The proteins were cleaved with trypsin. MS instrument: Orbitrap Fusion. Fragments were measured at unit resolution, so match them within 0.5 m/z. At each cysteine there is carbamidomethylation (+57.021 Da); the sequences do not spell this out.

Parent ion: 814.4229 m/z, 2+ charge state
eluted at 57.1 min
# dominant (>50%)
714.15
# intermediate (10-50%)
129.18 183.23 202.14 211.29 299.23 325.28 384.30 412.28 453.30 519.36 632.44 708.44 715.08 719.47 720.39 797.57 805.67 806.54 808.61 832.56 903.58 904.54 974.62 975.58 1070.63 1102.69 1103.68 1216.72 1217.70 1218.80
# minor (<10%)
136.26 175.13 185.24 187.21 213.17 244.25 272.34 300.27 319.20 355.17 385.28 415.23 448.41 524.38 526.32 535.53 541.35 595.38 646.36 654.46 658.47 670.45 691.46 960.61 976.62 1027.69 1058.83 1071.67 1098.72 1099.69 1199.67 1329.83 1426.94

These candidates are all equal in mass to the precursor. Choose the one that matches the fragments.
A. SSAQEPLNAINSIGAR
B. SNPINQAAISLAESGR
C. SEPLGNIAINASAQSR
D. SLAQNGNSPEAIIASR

Answer B: SNPINQAAISLAESGR.

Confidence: 0.99
Ion assignments: y14++ 714.15, y12 1216.72, y9 903.58, y7 719.47, y10 974.62, y12 isotope 1217.70, y8 832.56, prec-H2O++ 805.67, y11 1102.69, b3 299.23, b2 202.14, a4 384.30, y9 isotope 904.54, y7 isotope 720.39, y10 isotope 975.58, y11 isotope 1103.68, b7-NH3 708.44, b4 412.28, y5 519.36, y6 632.44, y3 319.20, y4 448.41, b2-NH3 185.24, y13 1329.83, b5 526.32, y1 175.13, b6 654.46, y12-NH3 1199.67, y14 1426.94